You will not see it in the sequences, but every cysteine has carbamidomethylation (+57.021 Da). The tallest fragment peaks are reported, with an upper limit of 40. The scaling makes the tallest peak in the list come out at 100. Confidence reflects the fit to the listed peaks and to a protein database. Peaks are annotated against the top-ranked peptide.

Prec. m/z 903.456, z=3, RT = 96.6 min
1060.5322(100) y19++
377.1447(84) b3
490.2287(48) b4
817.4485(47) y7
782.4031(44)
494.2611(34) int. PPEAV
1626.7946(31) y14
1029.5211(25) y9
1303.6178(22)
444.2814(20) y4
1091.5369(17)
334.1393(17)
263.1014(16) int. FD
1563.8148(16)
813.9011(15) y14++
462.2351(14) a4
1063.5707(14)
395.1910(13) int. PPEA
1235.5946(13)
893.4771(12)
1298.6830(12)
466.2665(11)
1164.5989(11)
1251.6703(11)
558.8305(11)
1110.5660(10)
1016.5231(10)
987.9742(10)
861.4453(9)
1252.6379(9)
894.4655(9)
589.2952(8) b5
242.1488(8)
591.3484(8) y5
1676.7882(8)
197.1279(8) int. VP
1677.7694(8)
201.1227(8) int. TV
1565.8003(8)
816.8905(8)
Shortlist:
- [Carbamyl]-AFDLVPPEAVPEQKDPDPEFPTVK	90%
Elemental formula: C124H186N28O40; Theoretical neutral mass: 2707.3381 Da; Bond coverage: 8 of 23

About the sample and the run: In terms of species, the sample is from Homo sapiens. Conditions of this sample: strain: NB4; material: cells; medium: RPMI-1640; method: label-free nanoLC-MS/MS, Q Exactive, Top10 HCD. Protease used: trypsin. Tandem mass spectra were obtained by HCD.